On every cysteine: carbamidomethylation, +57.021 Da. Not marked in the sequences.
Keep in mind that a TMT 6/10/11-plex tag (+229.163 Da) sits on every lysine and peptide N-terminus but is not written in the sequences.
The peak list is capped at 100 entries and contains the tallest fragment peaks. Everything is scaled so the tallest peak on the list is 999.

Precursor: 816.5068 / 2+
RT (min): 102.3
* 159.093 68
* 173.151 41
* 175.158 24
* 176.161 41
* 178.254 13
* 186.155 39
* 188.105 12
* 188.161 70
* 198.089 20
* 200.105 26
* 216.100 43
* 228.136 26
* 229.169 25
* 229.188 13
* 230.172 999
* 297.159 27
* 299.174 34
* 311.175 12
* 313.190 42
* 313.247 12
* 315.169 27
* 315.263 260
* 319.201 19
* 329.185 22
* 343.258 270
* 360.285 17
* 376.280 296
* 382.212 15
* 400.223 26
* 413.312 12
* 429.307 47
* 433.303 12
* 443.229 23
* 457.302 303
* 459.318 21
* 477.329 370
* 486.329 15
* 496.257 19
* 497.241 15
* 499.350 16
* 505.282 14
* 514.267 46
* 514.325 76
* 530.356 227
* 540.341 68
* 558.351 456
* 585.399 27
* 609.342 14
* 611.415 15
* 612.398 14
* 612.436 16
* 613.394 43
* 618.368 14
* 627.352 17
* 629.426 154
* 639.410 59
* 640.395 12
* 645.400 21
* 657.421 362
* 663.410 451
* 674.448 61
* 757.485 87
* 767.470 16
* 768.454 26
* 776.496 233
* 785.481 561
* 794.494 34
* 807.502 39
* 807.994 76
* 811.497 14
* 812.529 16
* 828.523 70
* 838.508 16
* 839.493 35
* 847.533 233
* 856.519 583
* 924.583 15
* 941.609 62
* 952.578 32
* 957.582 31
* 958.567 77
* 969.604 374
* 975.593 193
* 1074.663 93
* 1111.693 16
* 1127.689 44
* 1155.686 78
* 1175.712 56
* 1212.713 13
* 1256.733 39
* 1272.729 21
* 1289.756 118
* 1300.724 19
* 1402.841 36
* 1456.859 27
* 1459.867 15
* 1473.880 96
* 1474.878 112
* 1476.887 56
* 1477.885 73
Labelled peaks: [(376.280, "y1 +K"), (477.329, "y2 +T"), (663.410, "y3 +W"), (776.496, "y4 +L"), (847.533, "y5 +A"), (975.593, "y6 +Q"), (1074.663, "y7 +V"), (1175.712, "y8 +T"), (1289.756, "y9 +N"), (343.258, "b1 +I"), (457.302, "b2 +N"), (558.351, "b3 +T"), (657.421, "b4 +V"), (785.481, "b5 +Q"), (856.519, "b6 +A"), (969.604, "b7 +L"), (1155.686, "b8 +W"), (1256.733, "b9 +T"), (459.318, "y2-H2O"), (645.400, "y3-H2O"), (957.582, "y6-H2O"), (958.567, "y6-NH3"), (1272.729, "y9-NH3"), (540.341, "b3-H2O"), (639.410, "b4-H2O"), (640.395, "b4-NH3"), (767.470, "b5-H2O"), (768.454, "b5-NH3"), (838.508, "b6-H2O"), (839.493, "b6-NH3"), (952.578, "b7-NH3"), (315.263, "a1"), (429.307, "a2"), (530.356, "a3"), (629.426, "a4"), (757.485, "a5"), (828.523, "a6"), (941.609, "a7"), (1127.689, "a8"), (807.502, "parent-H2O++"), (807.994, "parent-NH3++"), (188.105, "int. NT-CO"), (198.089, "int. NT-H2O"), (200.105, "int. QA"), (216.100, "int. NT"), (228.136, "int. VQ"), (297.159, "int. NTV-H2O"), (299.174, "int. VQA"), (311.175, "int. TVQ-H2O"), (313.190, "int. QAL"), (315.169, "int. NTV"), (329.185, "int. TVQ"), (400.223, "int. TVQA"), (443.229, "int. NTVQ"), (159.093, "imm. W"), (230.172, "whole tag")]
Plausible peptides:
* INTVQALWTK 99%
PTMs: only the fixed ones
Molecular formula: C70[13C]8H128N16[15N]2O19
Precursor mass error: +10.9 ppm
Intensity explained: 86%
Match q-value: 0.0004
Taxon: Desulfitobacterium hafniense

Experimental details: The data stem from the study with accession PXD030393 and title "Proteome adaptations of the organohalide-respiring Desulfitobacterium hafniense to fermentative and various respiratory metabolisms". Organism of origin: Desulfitobacterium hafniense DCB-2. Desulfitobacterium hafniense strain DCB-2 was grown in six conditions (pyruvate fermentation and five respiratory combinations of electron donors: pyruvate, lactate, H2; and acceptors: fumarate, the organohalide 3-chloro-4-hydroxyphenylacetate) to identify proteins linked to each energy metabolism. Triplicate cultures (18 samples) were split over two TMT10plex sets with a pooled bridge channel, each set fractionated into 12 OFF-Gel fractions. The sample: strain: DCB-2; material: cells; extract: OFF-Gel peptide fraction; fraction: 12. Proteolysis: trypsin. Tandem mass spectra were obtained on Orbitrap Fusion Lumos by means of HCD fragmentation.